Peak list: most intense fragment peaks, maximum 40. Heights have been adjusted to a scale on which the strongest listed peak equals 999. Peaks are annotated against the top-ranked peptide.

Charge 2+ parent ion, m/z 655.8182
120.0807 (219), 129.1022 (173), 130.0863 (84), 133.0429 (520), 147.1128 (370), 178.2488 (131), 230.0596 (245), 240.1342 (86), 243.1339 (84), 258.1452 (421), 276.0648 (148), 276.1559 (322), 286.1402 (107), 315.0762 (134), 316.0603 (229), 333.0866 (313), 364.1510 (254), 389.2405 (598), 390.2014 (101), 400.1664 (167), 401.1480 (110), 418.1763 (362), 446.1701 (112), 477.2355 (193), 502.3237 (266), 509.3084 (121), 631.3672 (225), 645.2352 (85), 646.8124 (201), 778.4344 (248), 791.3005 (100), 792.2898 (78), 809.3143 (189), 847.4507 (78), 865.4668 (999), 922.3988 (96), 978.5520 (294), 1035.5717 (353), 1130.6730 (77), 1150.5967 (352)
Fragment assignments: 147.1128 y1; 276.1559 y2; 389.2405 y3; 502.3237 y4; 631.3672 y5; 778.4344 y6; 865.4668 y7; 978.5520 y8; 1035.5717 y9; 1150.5967 y10; 276.0648 b2; 333.0866 b3; 446.1701 b4; 809.3143 b7; 922.3988 b8; 129.1022 y1-H2O; 130.0863 y1-NH3; 258.1452 y2-H2O; 847.4507 y7-H2O; 315.0762 b3-H2O; 791.3005 b7-H2O; 133.0429 a1; 418.1763 a4; 646.8124 parent-H2O++; 243.1339 int(EI); 286.1402 int(DGL); 364.1510 int(SFE); 390.2014 int(FEI); 477.2355 int(LSFE); 120.0807 F immonium
Candidate: C[+57.0215]DGLSFEILEK
Reliability: 0.99
Error: -0.4 ppm; Protein: Polyribonucleotide nucleotidyltransferase (pnp, A0A2G9IGZ6); Species: Prevotella intermedia

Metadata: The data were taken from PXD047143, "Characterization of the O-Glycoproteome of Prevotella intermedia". The analysed material came from Prevotella intermedia ATCC 25611 = DSM 20706. Sample conditions: strain: ATCC 25611. The digestion used trypsin. The peptides were measured on Orbitrap Fusion Lumos.